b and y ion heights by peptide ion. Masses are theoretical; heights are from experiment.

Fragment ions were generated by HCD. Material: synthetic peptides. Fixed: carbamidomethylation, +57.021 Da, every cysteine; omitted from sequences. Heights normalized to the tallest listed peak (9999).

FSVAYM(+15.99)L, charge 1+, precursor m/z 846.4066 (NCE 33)
"235.108","4399" (b2)
"279.137","9999" (y2)
"334.176","4299" (b3)
"405.213","3300" (b4)
"442.201","5200" (y3)
"513.238","800" (y4)
"568.277","500" (b5)
"612.306","300" (y5)
"715.312","200" (b6)

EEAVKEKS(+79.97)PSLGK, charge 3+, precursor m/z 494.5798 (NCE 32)
"147.113","3300" (y1)
"204.134","4899" (y2)
"251.155","3300" (y5++)
"259.092","1800" (b2)
"279.150","300" (b5++)
"317.218","2700" (y3)
"330.130","600" (b3)
"398.702","600" (y7++)
"404.250","2700" (y4)
"429.198","200" (b4)
"463.223","500" (y8++)
"501.303","9999" (y5)
"527.271","4799" (y9++)
"576.805","1999" (y10++)
"612.323","3899" (y11++)
"668.313","4699" (b12++)
"686.336","300" (b6)
"814.430","400" (b7)
"925.439","800" (y8)
"1053.534","400" (y9)

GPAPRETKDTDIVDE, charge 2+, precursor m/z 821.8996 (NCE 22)
"148.060","100" (y1)
"155.081","200" (b2)
"226.119","300" (b3)
"263.087","500" (y2)
"362.156","400" (y3)
"475.240","500" (y4)
"584.783","1400" (b11++)
"590.267","100" (y5)
"608.315","200" (b6)
"641.325","5297" (b12++)
"690.859","9799" (b13++)
"709.344","1000" (y12++)
"744.862","200" (y13++)
"748.373","9999" (b14++)
"793.389","100" (y14++)
"806.341","200" (y7)
"837.458","500" (b8)
"952.485","600" (b9)
"1035.484","200" (y9)
"1053.532","200" (b10)
"1168.559","600" (b11)
"1281.643","400" (b12)

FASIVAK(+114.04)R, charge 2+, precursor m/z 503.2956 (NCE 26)
"175.119","600" (y1)
"219.113","4299" (b2)
"294.185","500" (y4++)
"306.145","2300" (b3)
"350.727","200" (y5++)
"394.243","1300" (y6++)
"417.257","1100" (y2)
"419.229","600" (b4)
"429.761","400" (y7++)
"488.294","5097" (y3)
"518.297","300" (b5)
"587.362","9999" (y4)
"700.446","2500" (y5)
"787.478","9599" (y6)
"831.472","100" (b7)
"858.516","1400" (y7)